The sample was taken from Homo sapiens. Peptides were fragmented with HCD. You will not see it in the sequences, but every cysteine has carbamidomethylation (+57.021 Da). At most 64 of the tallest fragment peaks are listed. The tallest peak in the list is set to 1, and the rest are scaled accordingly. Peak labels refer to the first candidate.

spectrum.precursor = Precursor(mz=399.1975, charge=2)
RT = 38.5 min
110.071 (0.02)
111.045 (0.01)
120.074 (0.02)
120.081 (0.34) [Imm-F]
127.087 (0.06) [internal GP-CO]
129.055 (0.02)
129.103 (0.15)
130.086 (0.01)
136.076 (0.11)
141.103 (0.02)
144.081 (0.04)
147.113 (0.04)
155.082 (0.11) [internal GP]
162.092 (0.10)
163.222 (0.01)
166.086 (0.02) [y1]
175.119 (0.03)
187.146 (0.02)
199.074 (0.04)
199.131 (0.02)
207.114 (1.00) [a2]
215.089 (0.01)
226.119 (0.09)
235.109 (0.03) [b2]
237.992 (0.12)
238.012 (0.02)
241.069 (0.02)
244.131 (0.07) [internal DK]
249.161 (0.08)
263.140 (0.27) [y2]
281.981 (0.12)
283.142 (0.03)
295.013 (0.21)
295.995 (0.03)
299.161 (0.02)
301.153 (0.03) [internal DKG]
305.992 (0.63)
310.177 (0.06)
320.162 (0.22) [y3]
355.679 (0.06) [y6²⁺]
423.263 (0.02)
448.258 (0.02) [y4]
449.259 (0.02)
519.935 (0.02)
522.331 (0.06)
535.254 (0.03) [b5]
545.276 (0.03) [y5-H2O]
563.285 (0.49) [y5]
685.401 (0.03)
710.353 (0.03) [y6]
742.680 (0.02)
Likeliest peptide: SFDKGPF 99%
Theoretical neutral mass: 796.3756 Da
Precursor mass error: +6.1 ppm
Share of listed intensity explained: 56%
Bonds covered: 6 of 6
Source protein: WD repeat-containing protein 82 (WDR82, Q6UXN9)
Residues: 178-184
Species: Homo sapiens